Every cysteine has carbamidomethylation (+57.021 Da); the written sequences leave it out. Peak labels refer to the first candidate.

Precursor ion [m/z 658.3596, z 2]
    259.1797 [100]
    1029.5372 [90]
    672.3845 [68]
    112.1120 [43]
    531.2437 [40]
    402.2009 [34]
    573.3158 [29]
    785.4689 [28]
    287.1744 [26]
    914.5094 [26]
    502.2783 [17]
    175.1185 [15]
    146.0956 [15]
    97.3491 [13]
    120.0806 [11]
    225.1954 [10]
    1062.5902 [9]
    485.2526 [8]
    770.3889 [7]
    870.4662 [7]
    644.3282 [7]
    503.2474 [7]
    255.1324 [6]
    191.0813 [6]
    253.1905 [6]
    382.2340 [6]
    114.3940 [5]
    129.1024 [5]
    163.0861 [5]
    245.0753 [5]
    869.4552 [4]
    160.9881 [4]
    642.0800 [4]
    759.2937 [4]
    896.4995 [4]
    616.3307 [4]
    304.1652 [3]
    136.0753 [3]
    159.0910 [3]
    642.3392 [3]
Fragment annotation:
y1: 175.1185
y4: 502.2783
y5: 573.3158
y6: 672.3845
y7: 785.4689
y8: 914.5094
y9: 1029.5372
b2: 287.1744
b3: 402.2009
b4: 531.2437
b5: 644.3282
y4-NH3: 485.2526
y8-H2O: 896.4995
a1: 146.0956
a2: 259.1797
a4: 503.2474
a5: 616.3307
int(DE): 245.0753
immonium F: 120.0806
ID: [Delta:H(2)C(2)]-FLDEIVAPVMR
Match probability: 85%
Other candidates: -
Modified residues: an acetaldehyde adduct on the N-terminus | Theoretical neutral mass: 1314.7006 Da | Backbone bonds with an ion: 7 of 10 | Protein: Prenylcysteine oxidase 1 (PCYOX1, A0A8C0QQV5) | Residues: 212-222 | Species: Canis lupus | Observed mass: 1314.705 Da

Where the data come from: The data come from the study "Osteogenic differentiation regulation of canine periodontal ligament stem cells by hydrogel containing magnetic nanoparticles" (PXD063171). The specimen is from Canis lupus lupus. Sample conditions: material: periodontal ligament stem cells. The protein sample was treated with trypsin for digestion. Instrument = Q Exactive.